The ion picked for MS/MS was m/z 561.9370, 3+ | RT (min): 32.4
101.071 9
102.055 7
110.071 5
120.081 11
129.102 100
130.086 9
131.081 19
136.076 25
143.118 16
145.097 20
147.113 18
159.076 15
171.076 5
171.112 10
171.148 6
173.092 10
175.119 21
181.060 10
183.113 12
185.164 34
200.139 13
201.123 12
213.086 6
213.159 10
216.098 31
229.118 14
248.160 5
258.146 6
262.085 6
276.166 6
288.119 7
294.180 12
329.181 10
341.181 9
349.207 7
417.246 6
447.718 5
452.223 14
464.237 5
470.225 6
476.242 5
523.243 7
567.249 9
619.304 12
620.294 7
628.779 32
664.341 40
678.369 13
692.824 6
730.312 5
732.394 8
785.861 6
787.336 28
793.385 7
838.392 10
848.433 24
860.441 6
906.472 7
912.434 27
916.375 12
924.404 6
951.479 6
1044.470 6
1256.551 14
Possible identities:
* LDAKPDKEGYDNYR: high, 99%
PTMs: none
Formula: C73H110N20O26
Calculated mass: 1682.7900 Da
Precursor error: -0.5 ppm
Matched intensity: 27%
Cleavages seen: 11 of 13
Protein match: Cyclin-dependent kinase 12 (Cdk12, Q9VP22)
Location: 57-70
Species: Drosophila melanogaster
Precursor neutral mass: 1682.789 Da
Stretches of unproven order: P5-D6, N12-Y13
Peak labels:
mz,ion
175.119,y1
452.223,y3
567.249,y4
730.312,y5
787.336,y6
916.375,y7
1044.470,y8
1256.551,y10
628.779,y10^2
692.824,y11^2
785.861,y13^2
229.118,b2
201.123,a2
341.181,int(KPD)
470.225,int(PDKE)
102.055,immonium E
136.076,immonium Y

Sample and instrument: Sample organism: Drosophila melanogaster. The peptides come from proteins digested with trypsin. Acquisition details: instrument Q Exactive, fragmentation HCD.